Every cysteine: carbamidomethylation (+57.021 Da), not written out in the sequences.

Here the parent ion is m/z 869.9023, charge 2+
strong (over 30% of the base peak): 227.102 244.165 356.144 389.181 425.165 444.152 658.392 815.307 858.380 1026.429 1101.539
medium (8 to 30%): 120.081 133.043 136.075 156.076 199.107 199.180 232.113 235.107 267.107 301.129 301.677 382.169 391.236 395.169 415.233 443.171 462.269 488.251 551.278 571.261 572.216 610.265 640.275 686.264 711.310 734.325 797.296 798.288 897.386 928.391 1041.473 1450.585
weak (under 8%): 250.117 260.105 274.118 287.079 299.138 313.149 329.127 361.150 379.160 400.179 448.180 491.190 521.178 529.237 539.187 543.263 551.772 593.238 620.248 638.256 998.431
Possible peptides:
  FSGSCVPCADPVAFPK (prob. 99%)
Monoisotopic mass: 1737.7855 Da
Error: +2.6 ppm
Matched intensity: 35%
Cleavages seen: 8 of 15
Order not shown by the fragments: F1-S2, G3-S4, P7-D10, P11-V12, P15-K16
Peak annotations: 244.165 (y(2)), 391.236 (y(3)), 462.269 (y(4)), 658.392 (y(6)), 1101.539 (y(10)), 551.278 (y(10)++), 235.107 (b(2)), 379.160 (b(4)), 539.187 (b(5)), 638.256 (b(6)), 274.118 (b(3)-H2O), 361.150 (b(4)-H2O), 521.178 (b(5)-H2O), 620.248 (b(6)-H2O), 610.265 (a(6)), 329.127 (PCA internal), 415.233 (PVAF internal), 444.152 (PCAD internal), 640.275 (PCADPV internal), 120.081 (imm. F), 133.043 (imm. C(cam))

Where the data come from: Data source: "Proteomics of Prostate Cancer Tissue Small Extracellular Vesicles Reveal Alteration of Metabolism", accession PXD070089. The sample comes from Mus musculus. The sample: material: prostate tissue small extracellular vesicles; extract: ultracentrifugation with iodixanol density cushion. Digestion was done with trypsin. MS2 spectra: HCD, acquired on Q Exactive HF.